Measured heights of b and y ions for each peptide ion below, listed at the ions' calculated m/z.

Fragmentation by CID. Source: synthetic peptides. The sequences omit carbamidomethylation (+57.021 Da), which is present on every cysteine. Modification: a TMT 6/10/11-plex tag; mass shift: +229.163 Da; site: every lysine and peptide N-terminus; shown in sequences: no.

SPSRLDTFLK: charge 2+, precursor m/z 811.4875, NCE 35
317.202	7	b1
376.276	30	y1
385.740	1	b5 2+
414.255	2	b2
443.253	4	b6 2+
489.360	11	y2
493.777	2	b7 2+
501.287	2	b3
561.348	2	y7 2+
567.311	2	b8 2+
604.864	2	y8 2+
623.853	4	b9 2+
636.428	10	y3
653.390	15	y9 2+
657.388	16	b4
737.476	100	y4
770.472	13	b5
852.503	9	y5
885.499	97	b6
965.587	12	y6
986.547	5	b7
1121.688	1	y7
1133.615	7	b8
1246.699	16	b9
1305.773	10	y9

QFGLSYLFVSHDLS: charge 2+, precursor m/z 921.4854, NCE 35
358.229	2	b1
471.220	4	y4
505.297	2	b2
558.252	7	y5
562.319	2	b3
657.320	3	y6
675.403	4	b4
754.909	4	b11 2+
762.435	4	b5
804.389	6	y7
812.422	100	b12 2+
868.964	33	b13 2+
925.498	4	b6
1038.582	15	b7
1080.536	1	y9
1167.568	2	y10
1185.651	17	b8
1284.719	26	b9
1371.751	11	b10
1484.742	1	y13

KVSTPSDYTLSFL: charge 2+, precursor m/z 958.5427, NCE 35
529.834	1	b6 2+
587.428	84	b1
668.879	28	b8 2+
686.497	4	b2
719.403	80	b9 2+
743.397	3	y6
773.529	4	b3
775.945	80	b10 2+
819.461	100	b11 2+
874.576	25	b4
892.995	25	b12 2+
1042.509	10	y9
1058.661	3	b6
1173.688	16	b7
1336.751	6	b8
1437.799	6	b9
1550.883	3	b10

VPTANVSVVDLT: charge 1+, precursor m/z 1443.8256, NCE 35
527.339	2	b3
598.376	4	b4
712.419	12	b5
811.488	21	b6
898.520	19	b7
997.588	31	b8
1096.656	41	b9
1115.594	16	y11
1211.683	100	b10
1324.767	71	b11

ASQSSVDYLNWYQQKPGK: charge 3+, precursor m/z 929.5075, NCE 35
301.207	4	b1
376.276	20	y1
388.239	4	b2
433.297	4	y2
444.308	7	y4 2+
508.337	7	y5 2+
516.298	9	b3
530.350	65	y3
572.366	11	y6 2+
603.330	7	b4
653.898	9	y7 2+
690.362	9	b5
746.937	11	y8 2+
789.430	11	b6
803.959	15	y9 2+
860.501	11	y10 2+
887.608	43	y4
904.457	54	b7
942.033	39	y11 2+
999.546	13	y12 2+
1015.666	11	y5
1049.080	4	y13 2+
1067.521	17	b8
1092.596	7	y14 2+
1129.086	100	b15 2+
1136.112	11	y15 2+
1143.725	13	y6
1180.605	13	b9
1200.142	4	y16 2+
1206.123	7	b17 2+
1243.658	13	y17 2+
1294.648	22	b10
1306.788	28	y7
1480.727	7	b11
1492.868	2	y8
1606.911	2	y9
1643.790	4	b12
1899.907	4	b14

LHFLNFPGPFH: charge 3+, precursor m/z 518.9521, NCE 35
156.077	2	y1
240.660	2	b2 2+
277.640	10	y5 2+
314.194	22	b3 2+
343.254	3	b1
351.174	4	y6 2+
370.736	16	b4 2+
400.198	10	y3
408.195	1	y7 2+
427.758	60	b5 2+
457.219	6	y4
464.737	4	y8 2+
480.313	15	b2
501.292	100	b6 2+
538.272	4	y9 2+
549.819	3	b7 2+
554.272	62	y5
578.329	4	b8 2+
627.382	8	b3
700.390	17	b10 2+
701.341	15	y6
740.466	4	b4
815.383	15	y7
854.509	3	b5
928.468	1	y8
1001.577	4	b6